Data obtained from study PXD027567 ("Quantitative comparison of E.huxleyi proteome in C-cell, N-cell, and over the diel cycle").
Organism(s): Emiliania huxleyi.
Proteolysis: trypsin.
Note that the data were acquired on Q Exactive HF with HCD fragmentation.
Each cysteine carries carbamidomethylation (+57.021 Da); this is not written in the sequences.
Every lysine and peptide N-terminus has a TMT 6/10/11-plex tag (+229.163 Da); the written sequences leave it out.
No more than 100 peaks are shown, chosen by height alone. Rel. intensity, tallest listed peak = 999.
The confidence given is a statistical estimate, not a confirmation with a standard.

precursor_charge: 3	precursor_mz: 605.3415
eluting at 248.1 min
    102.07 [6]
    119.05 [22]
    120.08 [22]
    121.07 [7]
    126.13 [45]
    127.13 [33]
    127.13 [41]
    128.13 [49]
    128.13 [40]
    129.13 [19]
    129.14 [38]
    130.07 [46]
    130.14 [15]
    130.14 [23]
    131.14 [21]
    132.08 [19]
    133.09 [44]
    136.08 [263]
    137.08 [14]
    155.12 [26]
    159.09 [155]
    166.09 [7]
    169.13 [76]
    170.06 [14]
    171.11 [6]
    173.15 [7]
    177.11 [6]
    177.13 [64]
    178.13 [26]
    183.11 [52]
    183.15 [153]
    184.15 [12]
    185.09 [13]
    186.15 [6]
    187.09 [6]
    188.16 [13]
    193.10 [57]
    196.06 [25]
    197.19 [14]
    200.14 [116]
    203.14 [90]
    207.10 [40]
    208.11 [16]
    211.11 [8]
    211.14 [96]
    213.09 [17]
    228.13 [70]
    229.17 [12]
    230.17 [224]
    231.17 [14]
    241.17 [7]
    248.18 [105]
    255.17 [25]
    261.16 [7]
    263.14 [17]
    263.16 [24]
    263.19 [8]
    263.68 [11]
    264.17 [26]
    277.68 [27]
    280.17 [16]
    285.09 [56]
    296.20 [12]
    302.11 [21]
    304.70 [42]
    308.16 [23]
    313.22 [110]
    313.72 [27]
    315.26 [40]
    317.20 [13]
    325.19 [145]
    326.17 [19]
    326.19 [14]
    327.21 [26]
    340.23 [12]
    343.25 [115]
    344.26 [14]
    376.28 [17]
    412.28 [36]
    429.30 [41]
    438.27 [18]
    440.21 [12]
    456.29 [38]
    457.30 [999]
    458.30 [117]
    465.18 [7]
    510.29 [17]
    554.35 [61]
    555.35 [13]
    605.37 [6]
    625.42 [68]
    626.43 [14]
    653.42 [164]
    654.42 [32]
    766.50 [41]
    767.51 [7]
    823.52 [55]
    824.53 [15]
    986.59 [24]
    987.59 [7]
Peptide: LNPVIGYWDPLNLA
P(correct): 0.70
Alternatives: LNPVLGYWDPLNLA (prob. 0.25)
The sequence fits with Ile and with Leu.
Observed mass: 1813.003 Da
Assignments (top candidate):
- y2, 203.14
- b1, 343.25
- b2, 457.30
- b3, 554.35
- b4, 653.42
- b5, 766.50
- b6, 823.52
- b7, 986.59
- y5-17, 510.29
- a1, 315.26
- a2, 429.30
- a4, 625.42
- int IG, 171.11
- int PL-28, 183.15
- int DP-28, 185.09
- int LN-28, 200.14
- int PL, 211.14
- int DP, 213.09
- int LN, 228.13
- int WD, 302.11
- int PLN, 325.19
- int DPL, 326.17
- int PLNL, 438.27
- int DPLN, 440.21
- int YWD, 465.18
- imm. Y, 136.08
- imm. W, 159.09
- tag ion, 230.17
- tag reporter, 126.13
- tag reporter, 127.13
- tag reporter, 127.13
- tag reporter, 128.13
- tag reporter, 128.13
- tag reporter, 129.13
- tag reporter, 129.14
- tag reporter, 130.14
- tag reporter, 130.14
- tag reporter, 131.14
- imm. Y M+1, 137.08
- int PL-28 M+1, 184.15
- tag ion M+1, 231.17
- int PLN M+1, 326.19
- b1 M+1, 344.26
- b2 M+1, 458.30
- b3 M+1, 555.35
- a4 M+1, 626.43
- b4 M+1, 654.42
- b5 M+1, 767.51
- b6 M+1, 824.53
- b7 M+1, 987.59